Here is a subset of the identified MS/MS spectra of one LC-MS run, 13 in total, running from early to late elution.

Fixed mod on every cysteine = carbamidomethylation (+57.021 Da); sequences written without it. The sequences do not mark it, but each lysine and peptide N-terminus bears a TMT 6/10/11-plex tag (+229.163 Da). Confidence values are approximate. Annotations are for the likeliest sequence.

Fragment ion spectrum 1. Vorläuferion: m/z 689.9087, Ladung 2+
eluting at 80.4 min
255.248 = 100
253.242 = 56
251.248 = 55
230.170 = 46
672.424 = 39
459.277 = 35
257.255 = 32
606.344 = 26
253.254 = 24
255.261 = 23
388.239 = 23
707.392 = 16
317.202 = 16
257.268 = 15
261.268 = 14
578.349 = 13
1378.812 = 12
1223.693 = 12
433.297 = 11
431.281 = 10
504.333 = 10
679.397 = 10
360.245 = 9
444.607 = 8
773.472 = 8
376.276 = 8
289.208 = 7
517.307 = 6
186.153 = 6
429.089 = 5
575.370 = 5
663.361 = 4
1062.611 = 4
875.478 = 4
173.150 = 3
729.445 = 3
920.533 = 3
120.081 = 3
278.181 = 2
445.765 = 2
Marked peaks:
230.170,cleaved tag
672.424,y5
459.277,b3
606.344,b4
388.239,b2
707.392,b5
317.202,b1
578.349,a4
1378.812,precursor
433.297,y2
431.281,a3
504.333,y3
679.397,a5
360.245,a2
773.472,y6
376.276,y1
289.208,a1
575.370,y4
1062.611,y9
875.478,b7
920.533,y7
120.081,immonium F
Likeliest peptide: SAAFTPAAGK
Match probability: 0.99
Mods: only the fixed ones

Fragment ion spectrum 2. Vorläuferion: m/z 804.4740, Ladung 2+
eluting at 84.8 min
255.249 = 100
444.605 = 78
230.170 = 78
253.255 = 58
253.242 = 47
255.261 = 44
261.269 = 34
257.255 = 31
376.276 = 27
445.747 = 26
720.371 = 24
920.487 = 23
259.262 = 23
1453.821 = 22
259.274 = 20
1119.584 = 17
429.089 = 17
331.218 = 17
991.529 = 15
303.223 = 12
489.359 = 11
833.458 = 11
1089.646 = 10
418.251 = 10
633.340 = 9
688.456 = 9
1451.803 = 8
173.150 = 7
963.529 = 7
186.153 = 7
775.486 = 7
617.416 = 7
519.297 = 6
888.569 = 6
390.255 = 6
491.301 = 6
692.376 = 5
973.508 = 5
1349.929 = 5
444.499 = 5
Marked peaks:
230.170,cleaved tag
376.276,y1
720.371,b6
920.487,b8
1119.584,b10
331.218,b1
991.529,b9
303.223,a1
489.359,y2
833.458,b7
1089.646,y9
418.251,b2
633.340,b5
688.456,y4
963.529,a9
775.486,y5
617.416,y3
519.297,b3
888.569,y6
390.255,a2
491.301,a3
692.376,a6
973.508,b9-18
Likeliest peptide: TSTGGSLSAQLK
Match probability: 0.99
Mods: only the fixed ones

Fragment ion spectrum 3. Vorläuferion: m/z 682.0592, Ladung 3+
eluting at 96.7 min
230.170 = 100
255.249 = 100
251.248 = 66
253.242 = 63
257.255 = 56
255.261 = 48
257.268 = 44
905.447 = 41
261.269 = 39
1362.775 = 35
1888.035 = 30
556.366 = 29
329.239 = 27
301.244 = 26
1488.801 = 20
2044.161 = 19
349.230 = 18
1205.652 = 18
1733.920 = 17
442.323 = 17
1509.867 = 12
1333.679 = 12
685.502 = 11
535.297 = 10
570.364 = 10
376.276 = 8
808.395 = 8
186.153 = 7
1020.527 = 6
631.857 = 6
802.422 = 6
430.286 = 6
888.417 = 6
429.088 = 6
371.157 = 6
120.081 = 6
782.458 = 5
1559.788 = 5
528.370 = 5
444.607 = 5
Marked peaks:
230.170,cleaved tag
905.447,y8
556.366,b3
329.239,b1
301.244,a1
1488.801,y11
2044.161,precursor
442.323,b2
1509.867,b10
535.297,y4
570.364,b6^2+
808.395,y7
631.857,y9^2+
888.417,y8-17
371.157,int. PGSE
120.081,immonium F
782.458,b5
528.370,a3
Likeliest peptide: VLNPEKPGSEVNFR
Match probability: 0.99
Mods: only the fixed ones

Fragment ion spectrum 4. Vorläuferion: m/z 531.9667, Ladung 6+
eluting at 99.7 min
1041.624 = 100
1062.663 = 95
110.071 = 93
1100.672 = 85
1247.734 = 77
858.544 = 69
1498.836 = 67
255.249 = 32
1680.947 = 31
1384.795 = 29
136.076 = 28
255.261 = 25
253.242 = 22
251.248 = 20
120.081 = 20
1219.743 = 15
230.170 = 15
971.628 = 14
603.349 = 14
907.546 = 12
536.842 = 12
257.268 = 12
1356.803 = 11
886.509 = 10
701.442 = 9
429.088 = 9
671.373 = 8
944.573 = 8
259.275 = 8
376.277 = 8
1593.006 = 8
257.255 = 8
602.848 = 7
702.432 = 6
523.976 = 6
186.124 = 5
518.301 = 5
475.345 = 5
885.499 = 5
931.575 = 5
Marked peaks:
1041.624,y7
110.071,immonium H
1100.672,b6
1247.734,b7
858.544,b4
1498.836,b9
1680.947,b11-18
1384.795,b8
136.076,immonium Y
120.081,immonium F
1219.743,a7
230.170,cleaved tag
971.628,b5
1356.803,a8
701.442,y4
671.373,y9^2+
944.573,y6
376.277,y1
602.848,y8^2+
475.345,y2
Likeliest peptide: VKGDIEFHNVTFHYPSRPEVK
Match probability: 0.99
Mods: only the fixed ones

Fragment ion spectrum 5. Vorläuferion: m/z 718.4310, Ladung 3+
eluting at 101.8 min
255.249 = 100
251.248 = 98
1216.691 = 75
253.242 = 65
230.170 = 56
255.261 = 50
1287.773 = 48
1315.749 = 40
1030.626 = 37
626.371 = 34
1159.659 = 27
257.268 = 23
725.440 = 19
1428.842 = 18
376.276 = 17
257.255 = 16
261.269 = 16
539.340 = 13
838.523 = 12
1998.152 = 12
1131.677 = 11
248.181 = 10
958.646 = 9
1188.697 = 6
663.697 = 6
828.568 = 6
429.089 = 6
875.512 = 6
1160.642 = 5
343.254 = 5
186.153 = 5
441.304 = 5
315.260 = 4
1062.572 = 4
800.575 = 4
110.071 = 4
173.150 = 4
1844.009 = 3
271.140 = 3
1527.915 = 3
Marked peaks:
1216.691,b7
230.170,cleaved tag
1287.773,a8
1315.749,b8
1030.626,b5
626.371,y3
725.440,y4
1428.842,b9
376.276,y1
539.340,y2
838.523,y5
1188.697,a7
828.568,b3
343.254,b1
315.260,a1
800.575,a3
1527.915,b10
Likeliest peptide: IKQSDEGVLVSYK
Match probability: 0.99
Mods: only the fixed ones

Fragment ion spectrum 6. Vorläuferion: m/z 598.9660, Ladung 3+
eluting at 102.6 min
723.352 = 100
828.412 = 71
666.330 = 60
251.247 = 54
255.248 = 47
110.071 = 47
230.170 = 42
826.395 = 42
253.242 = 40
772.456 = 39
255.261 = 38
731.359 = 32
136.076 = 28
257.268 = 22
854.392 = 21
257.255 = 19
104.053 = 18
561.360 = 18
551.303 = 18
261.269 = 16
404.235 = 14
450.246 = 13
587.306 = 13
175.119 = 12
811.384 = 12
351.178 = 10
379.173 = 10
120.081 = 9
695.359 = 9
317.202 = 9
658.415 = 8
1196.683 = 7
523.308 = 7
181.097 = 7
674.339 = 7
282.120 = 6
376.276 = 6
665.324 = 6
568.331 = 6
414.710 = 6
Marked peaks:
723.352,b5
828.412,y7
666.330,b4
110.071,immonium H
230.170,cleaved tag
826.395,a6
731.359,y6
854.392,b6
104.053,immonium M
551.303,b3
404.235,b2
450.246,y3
587.306,y4
175.119,y1
811.384,y7-17
379.173,int. PGSH
120.081,immonium F
695.359,a5
317.202,b1
523.308,a3
674.339,y5
282.120,int. GSH
414.710,y7^2+
Likeliest peptide: SSFDGMLPGSHFQR
Match probability: 0.99
Mods: only the fixed ones

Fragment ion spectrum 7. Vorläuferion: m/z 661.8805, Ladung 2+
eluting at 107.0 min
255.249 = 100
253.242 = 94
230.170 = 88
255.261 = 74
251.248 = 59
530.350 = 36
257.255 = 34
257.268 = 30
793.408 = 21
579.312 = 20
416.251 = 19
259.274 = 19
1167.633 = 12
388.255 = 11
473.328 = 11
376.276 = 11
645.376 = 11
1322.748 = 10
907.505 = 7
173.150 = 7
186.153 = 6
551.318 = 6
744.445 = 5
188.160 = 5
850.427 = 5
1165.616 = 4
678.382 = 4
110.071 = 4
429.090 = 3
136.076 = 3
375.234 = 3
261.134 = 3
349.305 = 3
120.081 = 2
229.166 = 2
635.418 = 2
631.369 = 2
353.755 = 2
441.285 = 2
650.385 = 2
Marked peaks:
230.170,cleaved tag
530.350,y3
793.408,b4
579.312,b2
416.251,b1
388.255,a1
473.328,y2
376.276,y1
645.376,y4
1322.748,precursor
907.505,y6
551.318,a2
744.445,y5
850.427,b5
678.382,b3
136.076,immonium Y
650.385,a3
Likeliest peptide: WYVDGPK
Match probability: 0.99
Mods: only the fixed ones

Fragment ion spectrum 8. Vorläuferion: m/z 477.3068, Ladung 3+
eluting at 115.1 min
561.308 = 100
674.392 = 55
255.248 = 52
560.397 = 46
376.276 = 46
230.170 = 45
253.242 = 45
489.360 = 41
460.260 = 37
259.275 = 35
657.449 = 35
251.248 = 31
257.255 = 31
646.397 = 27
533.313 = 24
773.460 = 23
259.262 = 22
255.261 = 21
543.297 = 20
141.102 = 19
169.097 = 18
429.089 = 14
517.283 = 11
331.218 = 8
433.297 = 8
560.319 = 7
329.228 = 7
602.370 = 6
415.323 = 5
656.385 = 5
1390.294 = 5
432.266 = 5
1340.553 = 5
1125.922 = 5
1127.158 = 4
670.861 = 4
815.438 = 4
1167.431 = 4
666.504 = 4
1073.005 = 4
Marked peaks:
561.308,b3
674.392,b4
560.397,y3
376.276,y1
230.170,cleaved tag
489.360,y2
460.260,b2
657.449,y4
646.397,a4
533.313,a3
773.460,b5
543.297,b3-18
141.102,int. PA-28
169.097,int. PA
331.218,b1
329.228,y4^2+
656.385,b4-18
432.266,a2
Likeliest peptide: TETLVPALK
Match probability: 0.99
Mods: only the fixed ones

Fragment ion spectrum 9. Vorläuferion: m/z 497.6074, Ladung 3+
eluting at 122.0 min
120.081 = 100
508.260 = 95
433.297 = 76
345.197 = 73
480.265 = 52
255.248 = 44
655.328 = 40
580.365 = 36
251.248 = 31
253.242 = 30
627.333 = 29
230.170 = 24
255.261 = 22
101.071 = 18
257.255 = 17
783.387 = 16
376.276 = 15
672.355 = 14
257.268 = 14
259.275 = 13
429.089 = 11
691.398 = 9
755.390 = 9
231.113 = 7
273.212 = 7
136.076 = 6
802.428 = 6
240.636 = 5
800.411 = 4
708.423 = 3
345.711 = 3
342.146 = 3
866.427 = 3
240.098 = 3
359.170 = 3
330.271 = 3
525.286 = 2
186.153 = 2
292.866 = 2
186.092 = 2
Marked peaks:
120.081,immonium F
508.260,b2
433.297,y2
345.197,b1
480.265,a2
655.328,b3
580.365,y3
627.333,a3
230.170,cleaved tag
101.071,immonium Q
783.387,b4
376.276,y1
691.398,y4-17
755.390,a4
136.076,immonium Y
708.423,y4
Likeliest peptide: DYFQQFGK
Match probability: 0.99
Mods: only the fixed ones

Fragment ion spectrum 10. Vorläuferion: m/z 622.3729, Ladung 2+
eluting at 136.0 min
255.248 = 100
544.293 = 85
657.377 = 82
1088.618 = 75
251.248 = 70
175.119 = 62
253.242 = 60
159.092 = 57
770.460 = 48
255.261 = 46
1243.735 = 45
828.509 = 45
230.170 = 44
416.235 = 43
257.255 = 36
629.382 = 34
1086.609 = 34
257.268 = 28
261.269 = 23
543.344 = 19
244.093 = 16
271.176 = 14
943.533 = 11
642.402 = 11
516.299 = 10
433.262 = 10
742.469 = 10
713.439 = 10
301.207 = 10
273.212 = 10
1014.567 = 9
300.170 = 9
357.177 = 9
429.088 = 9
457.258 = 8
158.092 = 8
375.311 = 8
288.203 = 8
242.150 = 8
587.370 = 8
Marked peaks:
544.293,b3
657.377,b4
175.119,y1
159.092,immonium W
770.460,b5
1243.735,precursor
828.509,y6
230.170,cleaved tag
416.235,b2
629.382,a4
244.093,int. DQ
271.176,y2-17
943.533,y7
516.299,a3
742.469,a5
301.207,b1
273.212,a1
300.170,int. IW
357.177,int. DQL
457.258,y3-17
158.092,y1-17
288.203,y2
242.150,int. QL
587.370,y4
Likeliest peptide: ADQLIWLR
Match probability: 0.99
Mods: only the fixed ones

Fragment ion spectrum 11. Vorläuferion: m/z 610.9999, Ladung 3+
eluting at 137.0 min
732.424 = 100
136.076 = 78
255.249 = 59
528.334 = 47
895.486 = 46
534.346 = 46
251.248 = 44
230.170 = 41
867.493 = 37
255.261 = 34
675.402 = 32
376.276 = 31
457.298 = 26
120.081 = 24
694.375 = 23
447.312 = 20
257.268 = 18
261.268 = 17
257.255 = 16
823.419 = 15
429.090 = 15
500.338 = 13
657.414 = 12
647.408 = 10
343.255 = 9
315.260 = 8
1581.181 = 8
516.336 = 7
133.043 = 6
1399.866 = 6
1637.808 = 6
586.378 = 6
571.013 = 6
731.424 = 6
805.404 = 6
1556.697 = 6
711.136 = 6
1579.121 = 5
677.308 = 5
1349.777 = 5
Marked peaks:
732.424,b5
136.076,immonium Y
528.334,b3
895.486,b6
534.346,y3
230.170,cleaved tag
867.493,a6
675.402,b4
376.276,y1
457.298,b2
120.081,immonium F
694.375,y4
447.312,y2
823.419,y5
500.338,a3
647.408,a4
343.255,b1
315.260,a1
516.336,y3-18
133.043,immonium C(cam)
805.404,y5-18
Likeliest peptide: INAFGYLECSAK
Match probability: 0.99
Mods: only the fixed ones

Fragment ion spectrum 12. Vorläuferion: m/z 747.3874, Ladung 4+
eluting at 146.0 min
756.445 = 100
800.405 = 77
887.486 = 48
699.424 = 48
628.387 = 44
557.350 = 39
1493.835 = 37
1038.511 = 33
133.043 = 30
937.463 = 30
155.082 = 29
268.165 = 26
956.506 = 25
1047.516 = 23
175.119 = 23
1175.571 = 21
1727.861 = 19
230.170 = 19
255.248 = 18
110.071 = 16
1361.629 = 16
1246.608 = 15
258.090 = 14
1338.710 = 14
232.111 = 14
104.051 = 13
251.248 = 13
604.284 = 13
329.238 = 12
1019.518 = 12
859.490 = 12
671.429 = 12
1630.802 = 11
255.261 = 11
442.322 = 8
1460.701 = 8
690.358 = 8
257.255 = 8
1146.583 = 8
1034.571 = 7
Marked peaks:
756.445,b6
800.405,y7
887.486,b7
699.424,b5
628.387,b4
557.350,b3
1038.511,y9
133.043,immonium C(cam)
937.463,y8
155.082,int. PG
268.165,int. LPG
1047.516,b8
175.119,y1
1175.571,y10
1727.861,y16
230.170,cleaved tag
110.071,immonium H
1361.629,y12
1246.608,y11
1338.710,b11-18
104.051,immonium M
604.284,y5
329.238,b1
1019.518,a8
859.490,a7
671.429,a5
1630.802,y15
442.322,b2
1460.701,y13
1146.583,b9
Likeliest peptide: VIDAAGMCVLPGLVDAHTHPVWAGDR
Match probability: 0.99
Mods: only the fixed ones

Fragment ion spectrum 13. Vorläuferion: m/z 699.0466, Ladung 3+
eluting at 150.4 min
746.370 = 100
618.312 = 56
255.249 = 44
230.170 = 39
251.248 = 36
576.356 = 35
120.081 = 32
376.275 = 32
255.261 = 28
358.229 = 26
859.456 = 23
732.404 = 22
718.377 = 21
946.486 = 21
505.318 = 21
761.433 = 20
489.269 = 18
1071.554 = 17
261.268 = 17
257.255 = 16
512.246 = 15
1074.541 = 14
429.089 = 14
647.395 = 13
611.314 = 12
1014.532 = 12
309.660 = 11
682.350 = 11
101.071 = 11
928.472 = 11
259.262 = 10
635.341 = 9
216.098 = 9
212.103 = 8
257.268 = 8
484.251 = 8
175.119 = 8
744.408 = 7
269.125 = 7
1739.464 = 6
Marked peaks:
746.370,b4
618.312,b3
230.170,cleaved tag
576.356,y3
120.081,immonium F
376.275,y1
358.229,b1
859.456,b5
718.377,a4
946.486,b6
505.318,y2
761.433,y5
489.269,b2
1074.541,b7
647.395,y4
101.071,immonium Q
928.472,b6-18
216.098,int. SQ
744.408,y5-17
Likeliest peptide: QMEQISQFLNAAEK
Match probability: 0.99
Mods: only the fixed ones

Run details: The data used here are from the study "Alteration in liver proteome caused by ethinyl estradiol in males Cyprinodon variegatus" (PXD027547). The biological material was derived from Cyprinodon variegatus. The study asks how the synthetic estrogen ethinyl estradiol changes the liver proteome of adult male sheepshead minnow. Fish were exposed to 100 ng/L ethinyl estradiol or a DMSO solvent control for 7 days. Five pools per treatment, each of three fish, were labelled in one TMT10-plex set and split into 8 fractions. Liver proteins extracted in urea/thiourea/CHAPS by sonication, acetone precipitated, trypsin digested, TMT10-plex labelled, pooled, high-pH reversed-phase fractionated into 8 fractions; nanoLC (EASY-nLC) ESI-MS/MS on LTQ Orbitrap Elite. The sample: run type: fraction series; material: liver; sex: male; TMT mix: 5 ethinyl estradiol 100 ng/L pools and 5 solvent control (DMSO) pools; time: 7 days exposure. The proteins underwent trypsin digestion. The spectra were recorded on LTQ Orbitrap Elite.